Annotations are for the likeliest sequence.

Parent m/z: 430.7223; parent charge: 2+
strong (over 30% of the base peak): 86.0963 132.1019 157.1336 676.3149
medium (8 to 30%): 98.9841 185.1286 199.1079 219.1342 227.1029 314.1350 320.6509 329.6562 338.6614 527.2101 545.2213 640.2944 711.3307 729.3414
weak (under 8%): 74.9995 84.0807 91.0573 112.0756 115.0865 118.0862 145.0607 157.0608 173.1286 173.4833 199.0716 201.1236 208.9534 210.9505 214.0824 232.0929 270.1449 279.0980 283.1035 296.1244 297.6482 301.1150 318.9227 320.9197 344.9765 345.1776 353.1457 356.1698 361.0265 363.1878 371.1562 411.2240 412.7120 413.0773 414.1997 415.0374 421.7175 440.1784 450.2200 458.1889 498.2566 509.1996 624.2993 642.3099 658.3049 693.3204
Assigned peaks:
imm(L/I)	86.0963
y1	132.1019
int. SG	145.0607
int. SL-CO	173.1286
y2-H2O	185.1286
a2	199.1079
int. SL	201.1236
int. SGS-H2O	214.0824
b2	227.1029
int. SGS	232.0929
b3-H2O	296.1244
b3	314.1350
int. GSSL	345.1776
b4-H2O	353.1457
b4	371.1562
parent-H2O++	421.7175
b5-H2O	440.1784
b5	458.1889
b6-H2O	527.2101
b6	545.2213
b7-H2O	640.2944
b7	658.3049
b8-H2O	711.3307
b8	729.3414
Possible sequences:
#1 PESGSSLAL	60%
#2 ALPESGSSL	30%

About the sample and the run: Derived from Homo sapiens. Sample conditions: run type: fraction series; strain: SK-N-MC expressing HLA-A*02:01; material: cells; health: Ewing sarcoma; treatment: interferon gamma; dose: 100 IU/mL; time: 24 h; extract: HLA class I peptides (bb7.2 immunoprecipitation); fraction: 3. These peptides were analyzed without prior protease digestion. The instrument in this experiment was Orbitrap Fusion; ions were fragmented by HCD.